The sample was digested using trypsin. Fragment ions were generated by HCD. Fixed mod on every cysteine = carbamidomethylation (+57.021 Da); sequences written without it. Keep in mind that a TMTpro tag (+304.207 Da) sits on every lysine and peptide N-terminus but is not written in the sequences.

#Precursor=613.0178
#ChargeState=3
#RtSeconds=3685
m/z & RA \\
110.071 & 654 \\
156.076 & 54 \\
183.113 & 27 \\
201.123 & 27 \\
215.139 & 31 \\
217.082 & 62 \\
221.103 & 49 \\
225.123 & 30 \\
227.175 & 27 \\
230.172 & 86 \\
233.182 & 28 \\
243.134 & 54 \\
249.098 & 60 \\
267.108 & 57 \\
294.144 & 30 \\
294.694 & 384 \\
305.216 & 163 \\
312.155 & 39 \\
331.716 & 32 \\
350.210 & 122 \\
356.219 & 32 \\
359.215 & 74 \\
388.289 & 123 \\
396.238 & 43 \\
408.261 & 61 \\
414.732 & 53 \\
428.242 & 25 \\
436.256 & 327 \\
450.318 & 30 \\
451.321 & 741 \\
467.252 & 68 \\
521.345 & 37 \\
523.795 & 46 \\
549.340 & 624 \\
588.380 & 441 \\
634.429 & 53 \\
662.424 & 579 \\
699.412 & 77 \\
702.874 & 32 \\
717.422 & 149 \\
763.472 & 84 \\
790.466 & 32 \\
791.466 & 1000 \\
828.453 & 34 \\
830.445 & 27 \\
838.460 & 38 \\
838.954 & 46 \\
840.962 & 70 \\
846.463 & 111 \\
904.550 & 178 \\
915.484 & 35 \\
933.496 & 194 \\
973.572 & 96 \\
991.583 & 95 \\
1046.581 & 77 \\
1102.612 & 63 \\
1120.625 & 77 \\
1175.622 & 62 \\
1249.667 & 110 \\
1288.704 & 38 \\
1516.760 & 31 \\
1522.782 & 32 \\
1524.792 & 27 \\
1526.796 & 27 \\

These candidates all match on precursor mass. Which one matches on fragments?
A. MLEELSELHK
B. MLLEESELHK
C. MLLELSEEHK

(C)
b and y ion matches: 7 for A, 12 for B and 20 for C.

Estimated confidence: 99%
Identified fragments: 110.071 (H immonium); 183.113 (int(LS-18)); 201.123 (int(LS)); 215.139 (int(LE-28)); 217.082 (int(SE)); 225.123 (int(LE-18)); 227.175 (int(LL)); 243.134 (int(LE)); 249.098 (int(EH-18)); 267.108 (int(EH)); 294.694 (y2^2); 305.216 (cleaved tag); 350.210 (y3-18^2); 356.219 (int(LLE)); 359.215 (y3^2); 408.261 (a1); 414.732 (y4-18^2); 436.256 (b1); 451.321 (y1); 467.252 (y5^2); 521.345 (a2); 523.795 (y6^2); 549.340 (b2); 588.380 (y2); 634.429 (a3); 662.424 (b3); 699.412 (y3-18); 717.422 (y3); 763.472 (a4); 791.466 (b4); 828.453 (y4-18); 846.463 (y4); 904.550 (b5); 915.484 (y5-18); 933.496 (y5); 973.572 (b6-18); 991.583 (b6); 1046.581 (y6); 1102.612 (b7-18); 1120.625 (b7); 1175.622 (y7); 1249.667 (b8); 1288.704 (y8)